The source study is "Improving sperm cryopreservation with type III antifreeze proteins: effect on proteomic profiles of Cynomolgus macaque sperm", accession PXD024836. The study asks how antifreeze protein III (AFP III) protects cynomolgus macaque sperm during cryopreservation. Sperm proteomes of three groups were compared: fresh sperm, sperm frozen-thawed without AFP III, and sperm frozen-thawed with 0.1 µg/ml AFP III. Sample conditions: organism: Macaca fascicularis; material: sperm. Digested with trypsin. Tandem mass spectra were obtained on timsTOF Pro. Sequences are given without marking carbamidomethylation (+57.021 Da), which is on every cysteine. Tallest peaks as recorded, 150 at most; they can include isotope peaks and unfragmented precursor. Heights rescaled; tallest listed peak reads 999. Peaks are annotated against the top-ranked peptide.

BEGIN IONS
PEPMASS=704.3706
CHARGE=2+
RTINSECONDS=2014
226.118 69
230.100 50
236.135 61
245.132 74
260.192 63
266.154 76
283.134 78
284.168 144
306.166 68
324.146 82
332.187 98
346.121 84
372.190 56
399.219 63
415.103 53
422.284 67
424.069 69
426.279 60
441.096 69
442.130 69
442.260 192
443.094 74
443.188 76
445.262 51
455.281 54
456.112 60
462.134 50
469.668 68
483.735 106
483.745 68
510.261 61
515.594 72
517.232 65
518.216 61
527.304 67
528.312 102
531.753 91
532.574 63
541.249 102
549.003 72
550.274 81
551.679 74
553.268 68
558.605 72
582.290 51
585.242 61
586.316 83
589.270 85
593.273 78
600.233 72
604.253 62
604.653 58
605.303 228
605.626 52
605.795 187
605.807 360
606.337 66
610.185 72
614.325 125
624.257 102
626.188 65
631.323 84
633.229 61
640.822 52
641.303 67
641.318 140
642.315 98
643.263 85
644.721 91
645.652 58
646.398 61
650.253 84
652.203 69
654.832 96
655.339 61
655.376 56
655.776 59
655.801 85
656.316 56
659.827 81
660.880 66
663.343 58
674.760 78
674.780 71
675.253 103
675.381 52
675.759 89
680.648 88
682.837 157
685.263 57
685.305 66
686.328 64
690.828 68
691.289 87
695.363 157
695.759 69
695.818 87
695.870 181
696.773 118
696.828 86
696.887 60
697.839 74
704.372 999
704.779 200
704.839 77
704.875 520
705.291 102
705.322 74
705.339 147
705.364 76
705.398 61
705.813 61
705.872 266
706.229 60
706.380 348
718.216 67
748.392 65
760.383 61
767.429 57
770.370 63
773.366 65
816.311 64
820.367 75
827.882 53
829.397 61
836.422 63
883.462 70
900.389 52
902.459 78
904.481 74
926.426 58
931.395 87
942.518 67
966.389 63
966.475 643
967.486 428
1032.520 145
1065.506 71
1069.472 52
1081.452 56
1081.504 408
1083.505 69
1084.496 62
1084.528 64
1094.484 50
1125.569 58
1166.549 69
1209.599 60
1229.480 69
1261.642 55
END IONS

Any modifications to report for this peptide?
No.

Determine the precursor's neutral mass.
1406.727 Da, where the mass equals 2 times (m/z − 1.00728).

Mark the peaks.
284.168: y2 +HK | 641.318: y5 +DEL | 770.370: y6 +E | 966.475: y8 +PV | 483.745: y8^2 | 1081.504: y9 +D | 541.249: y9^2 | 1209.599: y10 +K | 605.303: y10^2 | 654.832: y11^2 +V | 442.260: b4 | 767.429: b7 +PVE | 1261.642: b11 | 631.323: b11^2 | 695.363: p-H2O^2 | 704.372: p^2 | 655.339: y11^2 13C | 695.870: p-H2O^2 13C | 704.875: p^2 13C | 967.486: y8 13C

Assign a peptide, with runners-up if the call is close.
VVKDPVEDELHK
Probability: 0.99

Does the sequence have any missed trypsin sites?
1 missed, following K3.

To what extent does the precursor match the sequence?
The calculated m/z equals 704.3775; accordingly, the error equals -9.9 ppm.

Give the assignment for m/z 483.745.
The peak at m/z 483.745 belongs to y8^2, i.e. the last 8 residues (PVEDELHK), charge 2+.

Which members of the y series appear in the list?
y2, y5, y6, y8, y9, y10 and y11.